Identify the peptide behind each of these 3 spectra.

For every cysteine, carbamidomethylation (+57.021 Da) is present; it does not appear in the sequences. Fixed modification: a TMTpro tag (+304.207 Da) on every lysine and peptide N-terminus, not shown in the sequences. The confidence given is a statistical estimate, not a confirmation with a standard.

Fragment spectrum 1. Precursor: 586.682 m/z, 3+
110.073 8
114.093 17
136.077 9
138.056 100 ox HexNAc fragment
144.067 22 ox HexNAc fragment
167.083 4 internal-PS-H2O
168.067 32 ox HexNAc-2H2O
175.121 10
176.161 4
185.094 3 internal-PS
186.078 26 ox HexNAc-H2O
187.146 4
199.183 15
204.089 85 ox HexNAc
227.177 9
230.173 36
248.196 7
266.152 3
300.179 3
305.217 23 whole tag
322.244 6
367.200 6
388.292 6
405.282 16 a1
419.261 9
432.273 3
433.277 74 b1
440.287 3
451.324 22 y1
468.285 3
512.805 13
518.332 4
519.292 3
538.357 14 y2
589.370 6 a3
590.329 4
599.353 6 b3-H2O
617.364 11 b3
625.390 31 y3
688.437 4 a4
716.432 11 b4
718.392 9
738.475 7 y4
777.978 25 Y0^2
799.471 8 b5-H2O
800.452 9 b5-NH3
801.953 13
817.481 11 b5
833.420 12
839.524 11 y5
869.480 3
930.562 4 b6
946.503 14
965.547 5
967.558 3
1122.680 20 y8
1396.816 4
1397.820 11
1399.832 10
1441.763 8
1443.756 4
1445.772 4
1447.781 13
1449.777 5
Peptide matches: {"QPSVTISSK + O-linked sugar of composition HexNAc1 (+203.079 Da) (site open)": "90%"}

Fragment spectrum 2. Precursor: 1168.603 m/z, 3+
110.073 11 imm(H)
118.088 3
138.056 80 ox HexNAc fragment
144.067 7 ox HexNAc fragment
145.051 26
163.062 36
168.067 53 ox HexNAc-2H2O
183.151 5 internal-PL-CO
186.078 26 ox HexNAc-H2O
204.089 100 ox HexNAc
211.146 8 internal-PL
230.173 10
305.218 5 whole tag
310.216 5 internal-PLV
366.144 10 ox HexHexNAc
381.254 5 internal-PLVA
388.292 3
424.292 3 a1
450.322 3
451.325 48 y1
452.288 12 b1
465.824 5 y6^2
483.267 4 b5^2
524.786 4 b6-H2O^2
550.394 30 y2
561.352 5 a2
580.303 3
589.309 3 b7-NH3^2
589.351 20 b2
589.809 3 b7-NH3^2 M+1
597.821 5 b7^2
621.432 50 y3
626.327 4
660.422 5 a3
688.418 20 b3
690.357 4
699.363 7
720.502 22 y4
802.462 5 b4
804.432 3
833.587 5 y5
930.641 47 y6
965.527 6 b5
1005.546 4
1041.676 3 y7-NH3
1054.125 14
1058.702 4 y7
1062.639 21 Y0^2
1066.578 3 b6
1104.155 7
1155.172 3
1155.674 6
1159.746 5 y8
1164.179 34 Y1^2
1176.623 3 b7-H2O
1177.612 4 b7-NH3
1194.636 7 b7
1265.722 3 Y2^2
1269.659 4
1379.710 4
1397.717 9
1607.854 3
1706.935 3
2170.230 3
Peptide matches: {"FHVNYTQPLVAVK, glycosylated (about 1379 Da of glycan, composition uncertain), taking the precursor as the M+1 isotope peak": "90%"}

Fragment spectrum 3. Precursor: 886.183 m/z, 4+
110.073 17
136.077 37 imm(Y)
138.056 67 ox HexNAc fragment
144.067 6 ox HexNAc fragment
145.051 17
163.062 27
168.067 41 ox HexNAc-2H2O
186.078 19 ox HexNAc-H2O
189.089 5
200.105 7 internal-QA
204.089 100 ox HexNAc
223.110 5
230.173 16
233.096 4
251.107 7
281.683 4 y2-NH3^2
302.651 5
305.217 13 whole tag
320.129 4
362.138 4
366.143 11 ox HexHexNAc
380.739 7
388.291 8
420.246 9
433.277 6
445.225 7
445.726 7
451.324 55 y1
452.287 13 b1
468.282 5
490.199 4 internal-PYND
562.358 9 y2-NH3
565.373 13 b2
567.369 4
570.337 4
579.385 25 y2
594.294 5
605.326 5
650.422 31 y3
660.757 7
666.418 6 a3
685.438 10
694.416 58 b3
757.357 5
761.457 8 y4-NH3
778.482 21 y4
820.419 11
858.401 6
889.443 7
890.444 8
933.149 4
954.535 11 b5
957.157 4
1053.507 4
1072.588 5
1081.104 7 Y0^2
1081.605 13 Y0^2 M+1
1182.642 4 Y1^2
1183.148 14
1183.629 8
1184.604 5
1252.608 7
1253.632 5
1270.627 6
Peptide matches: {"FLEPYNDSIQAQK, glycosylated (about 1379 Da of glycan, composition uncertain), taking the precursor as the M+2 isotope peak": "90%"}

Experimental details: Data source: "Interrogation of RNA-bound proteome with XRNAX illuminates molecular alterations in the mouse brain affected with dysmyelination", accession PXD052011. Sample origin: Mus musculus. The study used XRNAX RNA-protein interactome capture after UV crosslinking of mouse brain homogenates to profile RNA-bound proteins in dysmyelinated (shiverer) brain compared with wild type, alongside whole brain proteomics. Homogenization by cryo-pulverization or Dounce homogenization was also compared. Samples were TMT-multiplexed, so each run holds several conditions. Trizol phase separation; XRNAX interphase extraction after 254 nm UV crosslinking, silica purification, RNase A; trypsin digestion, on-column TMT labelling, high-pH fractionation; nano-LC PepMap C18, Q Exactive HF-X, HCD, data-dependent acquisition. Sample details: material: whole brain. Digestion protease: trypsin. Instrument: Q Exactive HF-X, HCD.